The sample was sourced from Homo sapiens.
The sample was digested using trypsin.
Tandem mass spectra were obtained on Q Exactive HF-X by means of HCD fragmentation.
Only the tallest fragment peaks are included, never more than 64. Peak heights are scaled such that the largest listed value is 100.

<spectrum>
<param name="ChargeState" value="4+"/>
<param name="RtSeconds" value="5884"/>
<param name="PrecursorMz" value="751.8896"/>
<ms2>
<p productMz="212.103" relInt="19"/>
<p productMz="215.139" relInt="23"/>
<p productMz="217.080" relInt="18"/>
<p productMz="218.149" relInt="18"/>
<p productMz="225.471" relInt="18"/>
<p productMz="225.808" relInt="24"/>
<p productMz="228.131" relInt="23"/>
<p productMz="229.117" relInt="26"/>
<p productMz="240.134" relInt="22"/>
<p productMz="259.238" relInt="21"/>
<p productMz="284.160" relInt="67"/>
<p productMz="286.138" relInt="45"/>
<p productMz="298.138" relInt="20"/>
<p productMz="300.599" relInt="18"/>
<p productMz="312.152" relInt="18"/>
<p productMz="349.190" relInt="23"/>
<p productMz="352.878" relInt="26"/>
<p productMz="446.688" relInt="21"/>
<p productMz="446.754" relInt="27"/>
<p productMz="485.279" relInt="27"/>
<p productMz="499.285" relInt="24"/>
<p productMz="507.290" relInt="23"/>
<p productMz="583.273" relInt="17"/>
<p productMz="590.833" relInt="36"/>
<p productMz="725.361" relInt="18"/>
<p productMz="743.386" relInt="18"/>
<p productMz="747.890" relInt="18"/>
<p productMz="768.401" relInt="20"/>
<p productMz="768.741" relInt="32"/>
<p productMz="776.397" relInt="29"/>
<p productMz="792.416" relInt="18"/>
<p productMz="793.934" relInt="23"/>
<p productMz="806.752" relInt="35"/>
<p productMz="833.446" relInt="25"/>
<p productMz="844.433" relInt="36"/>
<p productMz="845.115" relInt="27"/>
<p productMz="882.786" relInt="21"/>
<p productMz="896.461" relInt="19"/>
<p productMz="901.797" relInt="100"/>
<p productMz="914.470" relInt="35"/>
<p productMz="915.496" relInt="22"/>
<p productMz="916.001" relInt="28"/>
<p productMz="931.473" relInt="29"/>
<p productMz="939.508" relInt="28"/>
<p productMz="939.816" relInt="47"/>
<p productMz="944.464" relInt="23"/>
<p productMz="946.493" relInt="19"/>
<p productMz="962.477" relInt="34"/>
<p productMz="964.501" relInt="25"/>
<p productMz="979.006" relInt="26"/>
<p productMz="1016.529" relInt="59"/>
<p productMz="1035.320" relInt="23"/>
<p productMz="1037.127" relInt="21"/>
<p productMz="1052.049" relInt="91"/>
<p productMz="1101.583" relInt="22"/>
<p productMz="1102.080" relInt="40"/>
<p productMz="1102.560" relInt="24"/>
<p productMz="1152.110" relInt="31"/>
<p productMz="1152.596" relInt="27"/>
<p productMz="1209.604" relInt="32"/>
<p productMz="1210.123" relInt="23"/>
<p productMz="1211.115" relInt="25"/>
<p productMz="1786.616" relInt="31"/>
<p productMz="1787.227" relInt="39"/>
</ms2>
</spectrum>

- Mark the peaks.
  218.149 (y(2)+ +AK); 349.190 (y(3)+ +M); 833.446 (y(7)+); 962.477 (y(8)+ +E); 931.473 (y(16)++); 1016.529 (y(18)++ +GL); 1052.049 (y(19)++ +A); 1101.583 (y(20)++ +V); 1152.110 (y(21)++ +T); 768.401 (y(21)+++); 1209.604 (y(22)++ +D); 806.752 (y(22)+++); 844.433 (y(23)+++ +L); 882.786 (y(24)+++ +D); 901.797 (y(25)+++ +G); 939.508 (y(26)+++ +L); 944.464 (y(8)-H2O+); 979.006 (y(17)-H2O++); 284.160 (b(3)-H2O+); 286.138 (internal LGD); 768.741 (y(21)+++ isotope); 1102.080 (y(20)++ isotope)

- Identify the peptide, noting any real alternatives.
    STLGDLDTVAGLEKELSNAKEELELMAK (99%)